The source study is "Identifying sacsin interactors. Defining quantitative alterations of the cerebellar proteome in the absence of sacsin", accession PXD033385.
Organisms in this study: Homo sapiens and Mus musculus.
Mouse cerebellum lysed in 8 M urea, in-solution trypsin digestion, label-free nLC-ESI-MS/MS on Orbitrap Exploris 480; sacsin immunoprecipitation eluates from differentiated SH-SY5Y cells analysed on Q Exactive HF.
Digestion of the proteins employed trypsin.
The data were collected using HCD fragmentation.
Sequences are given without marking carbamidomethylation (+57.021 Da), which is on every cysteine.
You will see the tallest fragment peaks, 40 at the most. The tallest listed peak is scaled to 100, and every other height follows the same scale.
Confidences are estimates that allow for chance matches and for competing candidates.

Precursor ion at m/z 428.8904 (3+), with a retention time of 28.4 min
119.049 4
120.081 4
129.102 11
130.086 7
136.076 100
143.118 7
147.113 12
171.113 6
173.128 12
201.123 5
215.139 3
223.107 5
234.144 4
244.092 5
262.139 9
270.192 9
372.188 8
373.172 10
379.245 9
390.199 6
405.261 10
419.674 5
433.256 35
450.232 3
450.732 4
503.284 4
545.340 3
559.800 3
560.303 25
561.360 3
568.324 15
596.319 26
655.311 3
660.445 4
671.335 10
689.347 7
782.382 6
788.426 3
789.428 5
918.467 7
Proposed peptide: RLYYEGLQDK, confident
PTMs: none | Formula: C58H89N15O18 | Calculated mass: 1283.6510 Da | Bond coverage: 8 of 9
Identified fragments:
- 129.102: y1-H2O
- 130.086: y1-NH3
- 136.076: immonium Y
- 143.118: GL-CO internal
- 147.113: y1
- 171.113: GL internal
- 244.092: QD internal
- 262.139: y2
- 270.192: b2
- 372.188: y3-H2O
- 373.172: y3-NH3
- 390.199: y3
- 405.261: a3
- 433.256: b3
- 503.284: y4
- 560.303: y5
- 568.324: a4
- 596.319: b4
- 671.335: y6-H2O
- 689.347: y6
- 782.382: b6